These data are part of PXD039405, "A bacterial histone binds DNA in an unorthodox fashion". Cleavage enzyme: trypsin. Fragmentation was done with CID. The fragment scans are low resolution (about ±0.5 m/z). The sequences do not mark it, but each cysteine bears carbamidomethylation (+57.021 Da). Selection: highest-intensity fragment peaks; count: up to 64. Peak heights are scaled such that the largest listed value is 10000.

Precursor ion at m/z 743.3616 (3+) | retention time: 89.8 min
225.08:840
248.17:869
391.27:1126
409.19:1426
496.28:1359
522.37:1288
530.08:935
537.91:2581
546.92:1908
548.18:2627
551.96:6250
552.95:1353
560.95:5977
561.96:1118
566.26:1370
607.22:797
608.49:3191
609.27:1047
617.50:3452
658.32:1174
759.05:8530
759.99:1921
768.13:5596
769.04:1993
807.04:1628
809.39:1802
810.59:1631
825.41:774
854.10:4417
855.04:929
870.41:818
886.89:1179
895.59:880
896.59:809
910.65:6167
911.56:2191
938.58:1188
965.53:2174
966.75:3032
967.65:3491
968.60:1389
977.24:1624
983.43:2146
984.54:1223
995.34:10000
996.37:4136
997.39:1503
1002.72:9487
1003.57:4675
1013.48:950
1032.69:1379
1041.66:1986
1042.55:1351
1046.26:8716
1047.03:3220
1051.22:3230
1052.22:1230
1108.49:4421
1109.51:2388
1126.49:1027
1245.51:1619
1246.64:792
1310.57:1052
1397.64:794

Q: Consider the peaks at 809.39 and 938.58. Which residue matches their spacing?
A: Subtraction gives 129.19, which matches the residue mass of glutamate (E) (129.04).

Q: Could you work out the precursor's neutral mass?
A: Take the m/z, subtract 1.00728, multiply what remains by 3, and you get 2227.063 Da.

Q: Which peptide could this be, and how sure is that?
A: HSAIISTCLHLGEDPTGYEK
Confidence: 0.99

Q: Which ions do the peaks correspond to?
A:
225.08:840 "b2"
248.17:869 "?"
391.27:1126 "b4-18"
409.19:1426 "b4"
496.28:1359 "y4"
522.37:1288 "b5"
530.08:935 "?"
537.91:2581 "?"
546.92:1908 "?"
548.18:2627 "?"
551.96:6250 "b10-18(2+)"
552.95:1353 "?"
560.95:5977 "b10(2+)"
561.96:1118 "?"
566.26:1370 "?"
607.22:797 "y16(3+)"
608.49:3191 "b11-18(2+)"
609.27:1047 "?"
617.50:3452 "b11(2+)"
658.32:1174 "?"
759.05:8530 "?"
759.99:1921 "?"
768.13:5596 "b14(2+)"
769.04:1993 "?"
807.04:1628 "?"
809.39:1802 "y7"
810.59:1631 "?"
825.41:774 "?"
854.10:4417 "y15(2+)"
855.04:929 "?"
870.41:818 "b8"
886.89:1179 "?"
895.59:880 "b17(2+)"
896.59:809 "?"
910.65:6167 "y16(2+)"
911.56:2191 "?"
938.58:1188 "y8"
965.53:2174 "b9-18"
966.75:3032 "y17(2+)"
967.65:3491 "?"
968.60:1389 "?"
977.24:1624 "b18(2+) or y9-18"
983.43:2146 "b9"
984.54:1223 "b9+i"
995.34:10000 "y9"
996.37:4136 "y9+i"
997.39:1503 "?"
1002.72:9487 "y18(2+)"
1003.57:4675 "?"
1013.48:950 "?"
1032.69:1379 "b19-18(2+)"
1041.66:1986 "b19(2+)"
1042.55:1351 "?"
1046.26:8716 "y19(2+)"
1047.03:3220 "?"
1051.22:3230 "?"
1052.22:1230 "?"
1108.49:4421 "y10"
1109.51:2388 "y10+i"
1126.49:1027 "?"
1245.51:1619 "y11"
1246.64:792 "y11+i"
1310.57:1052 "?"
1397.64:794 "?"